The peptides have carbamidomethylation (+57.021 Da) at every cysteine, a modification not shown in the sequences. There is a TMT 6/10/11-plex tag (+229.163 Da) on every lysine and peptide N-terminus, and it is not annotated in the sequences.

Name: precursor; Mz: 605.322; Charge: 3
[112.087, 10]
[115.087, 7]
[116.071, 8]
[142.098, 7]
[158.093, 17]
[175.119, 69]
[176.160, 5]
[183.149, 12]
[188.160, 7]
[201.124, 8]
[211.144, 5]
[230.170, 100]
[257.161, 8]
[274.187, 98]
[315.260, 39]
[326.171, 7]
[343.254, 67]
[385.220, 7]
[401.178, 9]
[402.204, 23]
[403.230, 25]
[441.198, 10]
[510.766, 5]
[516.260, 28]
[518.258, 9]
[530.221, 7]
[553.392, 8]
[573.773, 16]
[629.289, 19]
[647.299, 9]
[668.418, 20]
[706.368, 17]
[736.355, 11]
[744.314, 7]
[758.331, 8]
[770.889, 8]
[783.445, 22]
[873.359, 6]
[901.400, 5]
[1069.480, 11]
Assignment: LPLDDLDREDEVR, 99%
PTMs: only the fixed ones; Share of listed intensity explained: 90%; Backbone bonds with an ion: 10 of 12; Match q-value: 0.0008; Source protein: Nuclear pore complex protein Nup107 (Nup107, Q8BH74); Protein's organism: Mus musculus
Ions assigned: 112.087 (R-NH3 immonium), 158.093 (y1-NH3), 175.119 (y1), 183.149 (int PL-CO), 211.144 (int PL), 230.170 (whole tag), 257.161 (y2-NH3), 274.187 (y2), 315.260 (a1), 326.171 (int PLD), 343.254 (b1), 385.220 (y3-H2O), 401.178 (int DRE), 402.204 (y6++), 403.230 (y3), 441.198 (int PLDD), 516.260 (y8++), 518.258 (y4), 530.221 (int REDE), 553.392 (b3), 573.773 (y9++), 629.289 (y5-H2O), 647.299 (y5), 668.418 (b4), 706.368 (b10++), 736.355 (y12++), 770.889 (b11++), 783.445 (b5), 901.400 (y7-NH3)

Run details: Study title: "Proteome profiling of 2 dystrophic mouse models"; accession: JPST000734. Organism of origin: Mus musculus. Enzyme used for proteolysis: trypsin. The measurements used Q Exactive as the mass spectrometer and HCD for fragmentation.